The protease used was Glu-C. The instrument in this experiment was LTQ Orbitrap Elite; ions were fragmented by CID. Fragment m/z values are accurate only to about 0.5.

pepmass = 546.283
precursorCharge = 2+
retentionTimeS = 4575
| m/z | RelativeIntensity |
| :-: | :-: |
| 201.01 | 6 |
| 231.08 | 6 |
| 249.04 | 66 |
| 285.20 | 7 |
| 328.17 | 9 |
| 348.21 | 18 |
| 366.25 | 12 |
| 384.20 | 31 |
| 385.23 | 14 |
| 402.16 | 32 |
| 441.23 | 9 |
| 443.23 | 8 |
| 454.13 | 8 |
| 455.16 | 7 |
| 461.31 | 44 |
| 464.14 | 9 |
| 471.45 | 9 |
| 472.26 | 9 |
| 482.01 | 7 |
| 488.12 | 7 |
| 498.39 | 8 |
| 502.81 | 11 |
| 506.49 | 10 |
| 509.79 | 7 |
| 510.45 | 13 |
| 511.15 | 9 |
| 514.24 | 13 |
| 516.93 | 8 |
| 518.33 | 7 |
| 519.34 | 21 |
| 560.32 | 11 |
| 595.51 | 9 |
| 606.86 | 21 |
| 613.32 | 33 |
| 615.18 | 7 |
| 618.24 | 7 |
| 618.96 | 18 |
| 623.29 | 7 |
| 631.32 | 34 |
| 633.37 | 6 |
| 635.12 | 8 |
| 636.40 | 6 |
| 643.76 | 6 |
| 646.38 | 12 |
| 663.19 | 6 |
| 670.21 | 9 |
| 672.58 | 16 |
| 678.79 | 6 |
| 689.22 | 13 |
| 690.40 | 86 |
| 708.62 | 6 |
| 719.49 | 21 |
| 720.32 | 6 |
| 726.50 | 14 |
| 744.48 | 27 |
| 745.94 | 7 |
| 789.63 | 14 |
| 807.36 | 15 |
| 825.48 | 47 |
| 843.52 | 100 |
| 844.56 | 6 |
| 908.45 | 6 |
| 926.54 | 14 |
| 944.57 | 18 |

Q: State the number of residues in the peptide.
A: 12 residues.

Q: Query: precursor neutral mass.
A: It is 1090.551 Da, since (m/z − 1.00728) × 2 gives that value.

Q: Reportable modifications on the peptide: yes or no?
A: No reportable modification.

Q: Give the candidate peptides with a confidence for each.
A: GGSTVGTALVTE
Probability correct: 0.99
Competing matches: none in contention

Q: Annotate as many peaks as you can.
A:
  843.52 b10
  690.40 y7
  249.04 y2
  825.48 b10-H2O
  461.31 y4
  631.32 b8
  613.32 b8-H2O
  402.16 b5
  384.20 b5-H2O
  744.48 b9
  348.21 y3
  944.57 b11
  726.50 b9-H2O
  926.54 b11-H2O
  560.32 b7
  441.23 b6-H2O
  285.20 b4-H2O
  231.08 y2-H2O
  633.37 y6
  844.56 b10 iso1

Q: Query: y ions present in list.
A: y2, y3, y4, y6 and y7.

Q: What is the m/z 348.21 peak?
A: m/z 348.21 is labelled y3, which refers to the last 3 residues (VTE), charge 1+.

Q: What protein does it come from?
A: Elongation factor Tu, mitochondrial (tuf1, Q9Y700), residues 425 to 436.

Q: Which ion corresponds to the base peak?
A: You are looking at b10 at m/z 843.52, which corresponds to the first 10 residues (GGSTVGTALV), charge 1+.